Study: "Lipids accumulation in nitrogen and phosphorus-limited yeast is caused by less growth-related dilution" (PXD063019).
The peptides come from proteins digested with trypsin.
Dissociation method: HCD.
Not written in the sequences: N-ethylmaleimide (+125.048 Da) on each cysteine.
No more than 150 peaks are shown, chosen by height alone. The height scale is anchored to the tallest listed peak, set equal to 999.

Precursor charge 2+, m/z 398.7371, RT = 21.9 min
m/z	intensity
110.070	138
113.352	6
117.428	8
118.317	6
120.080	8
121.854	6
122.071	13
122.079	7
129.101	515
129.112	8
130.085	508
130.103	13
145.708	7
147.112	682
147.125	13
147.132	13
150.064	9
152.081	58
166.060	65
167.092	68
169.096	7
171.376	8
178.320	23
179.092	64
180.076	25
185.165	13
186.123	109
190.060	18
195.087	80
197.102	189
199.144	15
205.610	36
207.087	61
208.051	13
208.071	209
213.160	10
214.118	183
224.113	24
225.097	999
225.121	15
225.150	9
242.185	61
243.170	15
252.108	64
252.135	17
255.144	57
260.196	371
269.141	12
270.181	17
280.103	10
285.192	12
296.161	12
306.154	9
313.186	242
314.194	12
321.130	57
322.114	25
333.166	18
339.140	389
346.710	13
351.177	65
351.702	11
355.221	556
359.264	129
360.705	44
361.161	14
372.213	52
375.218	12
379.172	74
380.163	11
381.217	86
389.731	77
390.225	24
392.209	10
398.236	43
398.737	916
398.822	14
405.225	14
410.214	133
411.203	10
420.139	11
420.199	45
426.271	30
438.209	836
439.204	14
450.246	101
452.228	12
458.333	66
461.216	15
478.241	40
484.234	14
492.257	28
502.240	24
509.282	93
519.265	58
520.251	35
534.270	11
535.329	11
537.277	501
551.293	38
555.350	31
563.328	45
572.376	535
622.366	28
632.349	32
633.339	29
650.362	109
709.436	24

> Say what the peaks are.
{"147.112": "y1 +K", "260.196": "y2 +L", "359.264": "y3 +V", "458.333": "y4 +V", "572.376": "y5 +N", "709.436": "y6 +H", "355.221": "y6(2+)", "225.097": "b2 +SH", "339.140": "b3 +N", "438.209": "b4 +V", "537.277": "b5 +V", "269.141": "b5(2+)", "650.362": "b6 +L", "129.101": "y1-H2O", "130.085": "y1-NH3", "242.185": "y2-H2O", "243.170": "y2-NH3", "555.350": "y5-NH3", "346.710": "y6-NH3(2+)", "207.087": "b2-H2O", "321.130": "b3-H2O", "322.114": "b3-NH3", "420.199": "b4-H2O", "519.265": "b5-H2O", "520.251": "b5-NH3", "632.349": "b6-H2O", "633.339": "b6-NH3", "197.102": "a2", "410.214": "a4", "509.282": "a5", "622.366": "a6", "389.731": "prec-H2O(2+)", "390.225": "prec-NH3(2+)", "398.737": "prec(2+)", "185.165": "internal VL-CO", "186.123": "internal NV-CO", "199.144": "internal VV", "213.160": "internal VL", "214.118": "internal NV", "224.113": "internal HN-CO", "252.108": "internal HN", "313.186": "internal NVV", "351.177": "internal HNV", "426.271": "internal NVVL", "450.246": "internal HNVV", "110.070": "immonium H"}

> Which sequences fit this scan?
SHNVVLK
Confidence: 0.99
Runners-up: none in contention

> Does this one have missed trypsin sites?
No missed cleavages.

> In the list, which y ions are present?
y1, y2, y3, y4, y5 and y6.

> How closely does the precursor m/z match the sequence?
The theoretical m/z is 398.7374, which gives an error of -0.8 ppm.

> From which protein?
Aminoimidazole ribonucleotide synthetase (FGENESH: predicted gene_5.449, A0A0K3CDP7, Rhodotorula toruloides), residues 151 to 157.